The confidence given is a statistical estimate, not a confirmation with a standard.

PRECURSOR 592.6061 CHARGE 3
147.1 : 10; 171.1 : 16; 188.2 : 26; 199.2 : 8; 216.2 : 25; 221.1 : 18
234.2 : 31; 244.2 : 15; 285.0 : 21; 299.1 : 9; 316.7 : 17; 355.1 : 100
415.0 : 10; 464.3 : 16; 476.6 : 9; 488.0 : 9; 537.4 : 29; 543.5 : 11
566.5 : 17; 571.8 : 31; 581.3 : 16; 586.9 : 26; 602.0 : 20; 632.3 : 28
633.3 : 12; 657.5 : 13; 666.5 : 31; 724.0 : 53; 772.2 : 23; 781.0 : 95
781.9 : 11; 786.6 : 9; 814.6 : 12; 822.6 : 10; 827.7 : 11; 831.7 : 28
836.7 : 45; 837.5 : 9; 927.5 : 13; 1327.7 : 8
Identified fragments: y1 +K at 147.1, y2 +S at 234.2, y4 +TE at 464.3, y6 +PA at 632.3, y6++ at 316.7, y9++ +RDA at 488.0, y11++ +EV at 602.0, y12++ +E at 666.5, y13++ +D at 724.0, y14++ +N at 781.0, y15++ +T at 831.7, b2 +NT at 216.2, y15-H2O++ at 822.6, b2-NH3 at 199.2, a2 at 188.2, b9++ or y10++ at 537.4, b14++ or y14-H2O++ at 772.2, precursor-H2O+++ at 586.9, y6 M+1 at 633.3
Proposed sequence: NTNDEEVRDAPATESK (confidence 0.99)
Mods: none | Formula: C70H114N22O32 | Mass error: -0.3 ppm | Explained intensity: 55% | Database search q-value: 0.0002 | Precursor neutral mass: 1774.796 Da

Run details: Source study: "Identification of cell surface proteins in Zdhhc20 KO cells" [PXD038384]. The sample was obtained from Mus musculus. The sample: material: pancreatic cancer cells; genotype: wild type (parental); extract: cell surface biotinylation enrichment. The peptides result from digestion with trypsin. Instrument: Orbitrap Fusion Lumos, HCD. Fragments were measured at unit resolution, so match them within 0.5 m/z.